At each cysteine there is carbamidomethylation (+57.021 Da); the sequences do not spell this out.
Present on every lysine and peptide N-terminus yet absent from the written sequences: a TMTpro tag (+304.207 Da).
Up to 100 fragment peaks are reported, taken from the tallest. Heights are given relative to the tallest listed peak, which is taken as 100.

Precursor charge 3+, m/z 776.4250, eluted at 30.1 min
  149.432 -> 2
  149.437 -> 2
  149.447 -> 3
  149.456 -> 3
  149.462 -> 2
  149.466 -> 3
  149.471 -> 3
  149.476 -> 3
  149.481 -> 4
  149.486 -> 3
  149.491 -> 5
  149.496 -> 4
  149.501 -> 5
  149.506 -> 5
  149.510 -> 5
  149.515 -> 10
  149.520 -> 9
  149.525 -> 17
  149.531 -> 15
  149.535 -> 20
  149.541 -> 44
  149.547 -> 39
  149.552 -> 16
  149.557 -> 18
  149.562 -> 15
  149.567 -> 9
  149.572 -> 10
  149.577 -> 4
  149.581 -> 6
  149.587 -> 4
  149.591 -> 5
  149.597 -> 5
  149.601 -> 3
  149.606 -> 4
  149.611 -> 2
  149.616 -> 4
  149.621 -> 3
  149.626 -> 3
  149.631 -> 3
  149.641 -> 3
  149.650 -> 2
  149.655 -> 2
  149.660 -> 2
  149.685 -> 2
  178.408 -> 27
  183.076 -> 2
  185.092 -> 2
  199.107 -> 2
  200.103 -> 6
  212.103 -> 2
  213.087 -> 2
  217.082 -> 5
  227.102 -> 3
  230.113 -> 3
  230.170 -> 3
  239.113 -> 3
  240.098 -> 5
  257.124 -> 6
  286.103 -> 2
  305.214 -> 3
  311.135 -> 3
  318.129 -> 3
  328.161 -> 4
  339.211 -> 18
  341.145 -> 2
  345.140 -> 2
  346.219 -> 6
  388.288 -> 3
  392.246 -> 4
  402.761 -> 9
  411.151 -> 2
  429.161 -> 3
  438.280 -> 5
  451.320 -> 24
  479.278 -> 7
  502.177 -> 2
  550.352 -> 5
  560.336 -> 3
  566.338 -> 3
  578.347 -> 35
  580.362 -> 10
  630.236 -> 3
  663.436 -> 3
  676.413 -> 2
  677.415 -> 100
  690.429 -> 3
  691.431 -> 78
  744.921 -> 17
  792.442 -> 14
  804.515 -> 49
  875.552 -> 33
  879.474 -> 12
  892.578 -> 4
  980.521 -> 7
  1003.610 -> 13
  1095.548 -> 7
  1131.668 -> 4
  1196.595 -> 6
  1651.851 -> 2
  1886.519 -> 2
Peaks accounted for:
m/z 185.092: DP-CO internal
m/z 199.107: PE-CO internal
m/z 200.103: AQ internal
m/z 212.103: QT-H2O internal
m/z 213.087: DP internal
m/z 217.082: TD internal
m/z 227.102: PE internal
m/z 230.113: QT internal
m/z 257.124: QQ internal
m/z 305.214: tag ion
m/z 318.129: TDT internal
m/z 328.161: AQQ internal
m/z 339.211: y3^2
m/z 345.140: QTD internal
m/z 392.246: b1
m/z 429.161: SDPE internal
m/z 451.320: y1
m/z 479.278: b2
m/z 550.352: a3
m/z 560.336: b3-H2O
m/z 578.347: b3
m/z 580.362: y2
m/z 663.436: a4
m/z 677.415: y3
m/z 691.431: b4
m/z 792.442: y4
m/z 804.515: b5
m/z 875.552: b6
m/z 879.474: y5
m/z 980.521: y6
m/z 1003.610: b7
m/z 1095.548: y7
m/z 1131.668: b8
m/z 1196.595: y8
Best match: SSVLIAQQTDTSDPEK, confident
PTMs: only the fixed ones
Error: +0.8 ppm
Share of listed intensity explained: 52%
Cleavages seen: 15 of 15
Source protein: Ran GTPase-activating protein 1 (RANGAP1, P46060)
Location: 453-468
Protein's organism: Homo sapiens
Order taken from the database: none

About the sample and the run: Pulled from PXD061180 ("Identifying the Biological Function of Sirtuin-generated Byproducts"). Organism(s): Homo sapiens. The sample: strain: HCT116; material: cell lysate; extract: soluble fraction after 48-58 °C heat gradient; multiplexed treatments: water control, O-acetyl-ADP-ribose, ADP-ribose, nicotinamide, NAD, AMP (1 mM each). Proteolysis was carried out with trypsin. Run on Orbitrap Fusion Lumos, fragmented with HCD.